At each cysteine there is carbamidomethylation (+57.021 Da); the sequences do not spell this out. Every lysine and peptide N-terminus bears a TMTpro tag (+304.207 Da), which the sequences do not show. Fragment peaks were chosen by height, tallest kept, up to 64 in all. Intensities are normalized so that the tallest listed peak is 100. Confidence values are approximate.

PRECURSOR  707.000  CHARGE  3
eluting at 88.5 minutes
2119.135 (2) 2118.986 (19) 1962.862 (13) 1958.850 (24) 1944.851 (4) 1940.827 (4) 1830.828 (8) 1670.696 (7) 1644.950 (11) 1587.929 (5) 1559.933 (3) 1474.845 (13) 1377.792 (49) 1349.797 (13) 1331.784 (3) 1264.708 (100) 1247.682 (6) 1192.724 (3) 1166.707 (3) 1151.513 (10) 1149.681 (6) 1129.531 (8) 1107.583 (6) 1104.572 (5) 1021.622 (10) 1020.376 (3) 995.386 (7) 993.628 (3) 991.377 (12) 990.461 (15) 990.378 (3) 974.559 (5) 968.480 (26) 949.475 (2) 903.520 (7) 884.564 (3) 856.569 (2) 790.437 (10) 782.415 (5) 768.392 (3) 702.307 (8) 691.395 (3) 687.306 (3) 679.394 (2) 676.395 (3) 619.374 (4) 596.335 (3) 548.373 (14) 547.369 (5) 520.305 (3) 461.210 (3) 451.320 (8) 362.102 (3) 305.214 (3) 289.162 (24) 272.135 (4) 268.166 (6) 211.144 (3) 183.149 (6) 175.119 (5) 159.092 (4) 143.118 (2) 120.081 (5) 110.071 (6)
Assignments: {"F immonium": 120.081, "W immonium": 159.092, "y1+": 175.119, "y2-NH3+": 272.135, "y2+": 289.162, "cleaved tag": 305.214, "y4+": 461.210, "b3+": 596.335, "y6+": 687.306, "b4+": 782.415, "y9+": 968.480, "b7+": 1151.513, "b14+": 1830.828, "p+": 2118.986}
Rank 1: FGSWMTDPLAPEGDNR + a sodium ion in place of a proton (+21.982 Da) (site open) - 40%
Measured neutral mass: 2117.978 Da

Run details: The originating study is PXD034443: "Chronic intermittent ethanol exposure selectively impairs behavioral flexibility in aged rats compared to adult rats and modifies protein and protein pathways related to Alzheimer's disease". Taxon: Rattus norvegicus. Sample details: material: hippocampus; time: aged (70 weeks old at start); tmt mix: ethanol gavage and water gavage rats; fraction: 17. Proteins were cut into peptides with trypsin. Recorded on Q Exactive HF.